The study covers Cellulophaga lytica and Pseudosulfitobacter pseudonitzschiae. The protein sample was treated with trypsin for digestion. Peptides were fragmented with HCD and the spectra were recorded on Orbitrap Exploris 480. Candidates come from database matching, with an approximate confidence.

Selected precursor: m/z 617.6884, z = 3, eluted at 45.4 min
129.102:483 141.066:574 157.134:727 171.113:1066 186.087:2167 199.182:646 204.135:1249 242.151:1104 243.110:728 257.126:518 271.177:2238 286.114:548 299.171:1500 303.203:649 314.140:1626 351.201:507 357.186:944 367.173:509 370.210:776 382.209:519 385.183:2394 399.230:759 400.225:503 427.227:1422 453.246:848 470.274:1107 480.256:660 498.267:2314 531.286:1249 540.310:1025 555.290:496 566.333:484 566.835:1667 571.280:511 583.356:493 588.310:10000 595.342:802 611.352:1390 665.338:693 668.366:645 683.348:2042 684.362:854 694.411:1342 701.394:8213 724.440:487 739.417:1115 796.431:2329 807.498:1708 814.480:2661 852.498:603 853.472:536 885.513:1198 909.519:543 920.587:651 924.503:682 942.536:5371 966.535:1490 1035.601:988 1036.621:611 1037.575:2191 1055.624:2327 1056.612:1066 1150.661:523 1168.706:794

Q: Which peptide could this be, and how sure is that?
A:
* GGAIGAAGGAILGAIIGNNVGK 0.99

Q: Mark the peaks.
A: 129.102 is y1-18 | 171.113 is int IG | 186.087 is b3 | 204.135 is y2 | 242.151 is int GAI | 257.126 is int GAAG | 271.177 is a4 | 286.114 is int GNN | 299.171 is b4 | 303.203 is y3 | 351.201 is y7^2 | 385.183 is int GNNV | 399.230 is y8-17^2 | 400.225 is y4-17 | 427.227 is b6 | 470.274 is a7 | 480.256 is b7-18 | 498.267 is b7 | 531.286 is y5 | 555.290 is b8 | 571.280 is y6-17 | 588.310 is y6 | 665.338 is b10-18 | 683.348 is b10 | 684.362 is y7-17 | 701.394 is y7 | 796.431 is b11 | 814.480 is y8 | 885.513 is y9 | 909.519 is b12 | 942.536 is y10 | 966.535 is b13 | 1037.575 is b14 | 1055.624 is y11 | 1150.661 is b15 | 1168.706 is y12

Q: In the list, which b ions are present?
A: b3, b4, b6, b7, b8, b10, b11, b12, b13, b14 and b15.

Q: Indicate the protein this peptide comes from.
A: OmpA/MotB domain protein (Celly_1728, F0RBD0, Cellulophaga lytica), residues 36 to 57.